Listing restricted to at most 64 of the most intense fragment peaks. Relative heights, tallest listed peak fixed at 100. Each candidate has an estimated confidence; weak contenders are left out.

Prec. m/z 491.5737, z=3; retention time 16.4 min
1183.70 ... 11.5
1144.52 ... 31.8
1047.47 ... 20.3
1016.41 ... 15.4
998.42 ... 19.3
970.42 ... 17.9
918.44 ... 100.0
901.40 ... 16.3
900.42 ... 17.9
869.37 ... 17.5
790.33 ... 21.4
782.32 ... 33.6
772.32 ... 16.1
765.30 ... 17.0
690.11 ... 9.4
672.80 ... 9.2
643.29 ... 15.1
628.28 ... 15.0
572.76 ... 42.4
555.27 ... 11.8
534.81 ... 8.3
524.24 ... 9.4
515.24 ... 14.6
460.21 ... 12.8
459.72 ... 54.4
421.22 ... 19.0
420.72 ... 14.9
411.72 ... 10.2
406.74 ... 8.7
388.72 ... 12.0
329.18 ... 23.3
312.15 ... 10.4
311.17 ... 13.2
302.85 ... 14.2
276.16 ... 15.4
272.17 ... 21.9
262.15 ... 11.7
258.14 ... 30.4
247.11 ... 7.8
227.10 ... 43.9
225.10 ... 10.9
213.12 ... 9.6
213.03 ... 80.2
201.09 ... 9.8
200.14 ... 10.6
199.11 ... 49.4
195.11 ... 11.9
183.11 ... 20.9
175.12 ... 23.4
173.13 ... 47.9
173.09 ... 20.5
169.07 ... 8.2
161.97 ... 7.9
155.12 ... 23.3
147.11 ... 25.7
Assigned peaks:
- 147.11: y1 +K
- 276.16: y2 +E
- 918.44: y7
- 459.72: y7^2
- 1047.47: y8 +E
- 524.24: y8^2
- 1144.52: y9 +P
- 572.76: y9^2
- 672.80: y11^2 +AE
- 200.14: b2 +KA
- 329.18: b3 +E
- 258.14: y2-H2O
- 900.42: y7-H2O
- 901.40: y7-NH3
- 515.24: y8-H2O^2
- 628.28: y10-H2O^2
- 183.11: b2-NH3
- 311.17: b3-H2O
- 312.15: b3-NH3
- 173.09: AE-CO internal
- 199.11: EP-CO internal
- 201.09: AE internal
- 227.10: EP internal
- 643.29: PMREE internal
Interpretation: KAEPEPMREEEK (confidence 99%)
Molecular formula: C61H101N17O23S | Monoisotopic mass: 1471.6977 Da | Matched intensity: 53% | Bond coverage: 7 of 11 | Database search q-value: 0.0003 | Protein: SURP and G-patch domain-containing protein 2 (SUGP2, Q8IX01) | Observed mass: 1471.699 Da | Residues whose order the peaks leave open: P6-E10

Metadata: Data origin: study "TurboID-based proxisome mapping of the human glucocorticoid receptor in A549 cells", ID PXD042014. Sample species: Homo sapiens. The sample: strain: A549; material: cells; extract: streptavidin pull-down of biotinylated proteins. The proteins underwent trypsin digestion. Note that the data were acquired on Q Exactive HF with HCD fragmentation.